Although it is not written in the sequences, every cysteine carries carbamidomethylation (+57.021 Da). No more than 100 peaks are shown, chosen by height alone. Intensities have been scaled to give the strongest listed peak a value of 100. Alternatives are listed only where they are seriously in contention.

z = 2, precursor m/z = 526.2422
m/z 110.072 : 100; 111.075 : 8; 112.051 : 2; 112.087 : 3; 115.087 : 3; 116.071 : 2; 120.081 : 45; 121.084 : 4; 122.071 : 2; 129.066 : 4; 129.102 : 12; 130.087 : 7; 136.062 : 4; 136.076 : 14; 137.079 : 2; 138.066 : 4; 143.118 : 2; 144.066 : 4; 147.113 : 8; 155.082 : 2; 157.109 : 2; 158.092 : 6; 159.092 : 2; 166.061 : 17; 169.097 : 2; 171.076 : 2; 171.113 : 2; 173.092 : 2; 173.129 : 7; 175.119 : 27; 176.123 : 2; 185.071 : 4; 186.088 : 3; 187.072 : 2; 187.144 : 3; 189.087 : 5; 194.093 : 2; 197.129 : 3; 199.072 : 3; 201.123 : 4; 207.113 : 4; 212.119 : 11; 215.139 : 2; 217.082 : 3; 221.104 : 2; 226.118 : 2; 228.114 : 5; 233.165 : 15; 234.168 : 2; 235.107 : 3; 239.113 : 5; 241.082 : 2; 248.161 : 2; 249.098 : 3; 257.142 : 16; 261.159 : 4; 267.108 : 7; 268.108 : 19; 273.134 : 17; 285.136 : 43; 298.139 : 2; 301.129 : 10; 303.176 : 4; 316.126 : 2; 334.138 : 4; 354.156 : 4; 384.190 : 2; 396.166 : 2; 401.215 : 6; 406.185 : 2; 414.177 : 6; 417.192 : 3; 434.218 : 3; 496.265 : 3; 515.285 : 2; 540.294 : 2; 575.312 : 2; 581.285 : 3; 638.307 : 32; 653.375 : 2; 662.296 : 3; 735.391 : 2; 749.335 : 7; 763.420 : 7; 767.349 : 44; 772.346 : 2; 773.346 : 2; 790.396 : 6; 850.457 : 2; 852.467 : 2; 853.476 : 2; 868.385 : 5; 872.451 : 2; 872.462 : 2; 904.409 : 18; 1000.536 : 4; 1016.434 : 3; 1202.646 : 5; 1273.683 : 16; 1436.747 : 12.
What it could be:
- FHEGFMGAR, 0.99
PTMs: none; Precursor error: -0.7 ppm; Backbone bonds with an ion: 7 of 8; Stretches of unproven order: G7-A8
Ions assigned:
110.072	Imm-H
111.075	Imm-H isotope
112.087	Imm-R-NH3
120.081	Imm-F
121.084	Imm-F isotope
129.066	int(GA)
157.109	y(1)-H2O+
158.092	y(1)-NH3+
175.119	y(1)+
176.123	y(1)+ isotope
187.072	int(EG)
239.113	int(HE-CO)
249.098	int(HE-H2O)
257.142	a(2)+
267.108	int(HE)
285.136	b(2)+
303.176	y(3)+
334.138	int(EGF)
396.166	b(3)-H2O+
414.177	b(3)+
417.192	y(4)-NH3+
434.218	y(4)+
581.285	y(5)+
638.307	y(6)+
749.335	y(7)-H2O+
767.349	y(7)+
904.409	y(8)+

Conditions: Species listed for the study: Spodoptera frugiperda and Trichoplusia ni. Sample conditions: strain: Sf21; material: cells; extract: tryptic peptides, high pH reversed-phase prefractionated; method: MaxQuant Andromeda peak list, HCD FTMS. Cleavage enzyme: trypsin. The peak lists were processed by MaxQuant, which moves fragments of known charge to their 1+ m/z.